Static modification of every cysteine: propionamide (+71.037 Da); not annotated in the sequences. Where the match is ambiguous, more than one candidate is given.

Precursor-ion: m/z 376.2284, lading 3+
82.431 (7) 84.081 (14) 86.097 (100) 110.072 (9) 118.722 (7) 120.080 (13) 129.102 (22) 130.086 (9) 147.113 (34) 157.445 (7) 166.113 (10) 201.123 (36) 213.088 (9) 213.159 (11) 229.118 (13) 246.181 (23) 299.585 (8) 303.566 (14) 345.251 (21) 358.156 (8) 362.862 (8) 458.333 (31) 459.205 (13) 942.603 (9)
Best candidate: DLETPIIVVK (confidence 0.99)
Molecular formula: C52H91N11O16
Share of listed intensity explained: 75%
Bond coverage: 6 of 9
Taxon: Bos taurus
Residues the ladder does not order: D1-L2, E3-T4, P5-I6
Fragment assignments:
y1: 147.113
y2: 246.181
y3: 345.251
y4: 458.333
b2: 229.118
b4: 459.205
y1-H2O: 129.102
y1-NH3: 130.086
a2: 201.123
internal IV: 213.159
imm(K-NH3): 84.081
imm(L/I): 86.097

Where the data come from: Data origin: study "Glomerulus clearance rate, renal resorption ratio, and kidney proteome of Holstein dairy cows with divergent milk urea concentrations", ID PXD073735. The sample was sourced from Bos taurus. Experimental condition: strain: German Holstein; material: kidney cortex and medulla; medium: total mixed ration, 15% crude protein. The sample was digested using trypsin. Measurements were performed with Q Exactive HF as the instrument.